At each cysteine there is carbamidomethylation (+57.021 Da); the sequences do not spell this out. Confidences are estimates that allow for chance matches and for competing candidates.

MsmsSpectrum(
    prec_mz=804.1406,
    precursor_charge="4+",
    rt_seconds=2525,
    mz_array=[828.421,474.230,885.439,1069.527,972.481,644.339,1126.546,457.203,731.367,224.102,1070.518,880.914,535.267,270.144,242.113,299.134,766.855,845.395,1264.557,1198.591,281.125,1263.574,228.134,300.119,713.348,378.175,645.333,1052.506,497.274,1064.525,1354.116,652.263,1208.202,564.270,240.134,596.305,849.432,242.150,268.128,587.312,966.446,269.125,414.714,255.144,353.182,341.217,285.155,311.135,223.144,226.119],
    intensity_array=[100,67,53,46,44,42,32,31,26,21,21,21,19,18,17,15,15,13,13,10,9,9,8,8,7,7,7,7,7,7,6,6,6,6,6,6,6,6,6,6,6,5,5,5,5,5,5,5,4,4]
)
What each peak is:
y8+: 828.421
y4+: 474.230
y9+: 885.439
y11+: 1069.527
y10+: 972.481
y6+: 644.339
y12+: 1126.546
y4-NH3+: 457.203
y7+: 731.367
b3-H2O+: 224.102
y11++: 535.267
internal P(ox)GV: 270.144
b3+: 242.113
b4+: 299.134
b17++: 766.855
b4-H2O+: 281.125
b14+: 1263.574
internal VGA: 228.134
internal GEP(ox): 300.119
y7-H2O+: 713.348
b5-H2O+: 378.175
y11-NH3+: 1052.506
internal P(ox)GVVGA: 497.274
internal GPP(ox): 268.128
y5+: 587.312
y8++: 414.714
y5-H2O++: 285.155
internal AGP: 226.119
Interpretation: GPSGPP(ox)GPDGNKGEP(ox)GVVGAVGTAGPSGPSGLP(ox)GER, 0.35; alternatively something unlisted, 0.65

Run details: The sample was taken from Homo sapiens. Digestion enzyme: trypsin. For these measurements the instrument was LTQ Orbitrap Velos.